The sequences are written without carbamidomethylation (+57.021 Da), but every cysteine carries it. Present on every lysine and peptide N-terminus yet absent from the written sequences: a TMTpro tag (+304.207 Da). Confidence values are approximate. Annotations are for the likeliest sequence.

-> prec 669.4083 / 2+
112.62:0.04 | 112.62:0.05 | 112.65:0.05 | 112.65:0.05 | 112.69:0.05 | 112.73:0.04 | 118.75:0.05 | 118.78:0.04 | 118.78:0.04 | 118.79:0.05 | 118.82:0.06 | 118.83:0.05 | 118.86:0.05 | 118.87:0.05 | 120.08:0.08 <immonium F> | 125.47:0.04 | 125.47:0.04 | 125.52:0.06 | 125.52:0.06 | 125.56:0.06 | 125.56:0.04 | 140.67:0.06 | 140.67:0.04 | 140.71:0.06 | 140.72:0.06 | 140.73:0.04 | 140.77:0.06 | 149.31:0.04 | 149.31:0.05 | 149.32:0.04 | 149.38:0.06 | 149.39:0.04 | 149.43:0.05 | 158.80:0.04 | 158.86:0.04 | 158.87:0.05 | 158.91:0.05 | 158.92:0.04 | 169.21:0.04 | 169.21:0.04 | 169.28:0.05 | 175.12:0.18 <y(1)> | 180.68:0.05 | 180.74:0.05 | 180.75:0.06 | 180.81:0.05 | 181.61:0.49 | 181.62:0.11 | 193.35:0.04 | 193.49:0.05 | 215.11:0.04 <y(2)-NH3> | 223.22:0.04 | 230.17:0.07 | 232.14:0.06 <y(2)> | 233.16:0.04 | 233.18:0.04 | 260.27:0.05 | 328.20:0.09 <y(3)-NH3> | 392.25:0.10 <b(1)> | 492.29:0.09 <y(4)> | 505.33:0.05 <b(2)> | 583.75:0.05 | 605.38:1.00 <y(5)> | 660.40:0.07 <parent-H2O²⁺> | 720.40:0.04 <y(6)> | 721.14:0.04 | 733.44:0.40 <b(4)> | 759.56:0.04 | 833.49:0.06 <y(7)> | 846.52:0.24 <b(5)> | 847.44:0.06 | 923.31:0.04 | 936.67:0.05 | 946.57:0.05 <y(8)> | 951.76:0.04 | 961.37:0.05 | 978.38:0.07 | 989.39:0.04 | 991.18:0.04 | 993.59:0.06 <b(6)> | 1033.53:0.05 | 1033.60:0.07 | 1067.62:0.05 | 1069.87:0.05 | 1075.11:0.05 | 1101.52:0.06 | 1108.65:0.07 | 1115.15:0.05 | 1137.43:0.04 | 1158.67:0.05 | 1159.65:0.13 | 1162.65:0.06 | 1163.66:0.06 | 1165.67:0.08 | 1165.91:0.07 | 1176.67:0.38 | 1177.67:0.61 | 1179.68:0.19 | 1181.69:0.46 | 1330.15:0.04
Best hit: SILDLFLGR, 99%
Modified residues: only the fixed ones; Monoisotopic mass: 1336.8039 Da; Mass error: -1.4 ppm; Intensity explained: 30%; From protein: HCLS1-associated protein X-1 (HAX1, O00165); Protein positions: 266-274; Order not shown by the fragments: none

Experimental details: Sample origin: Homo sapiens. Recorded for this sample: material: Merkel cell carcinoma cells. Protease: trypsin. Acquired on Orbitrap Eclipse with HCD.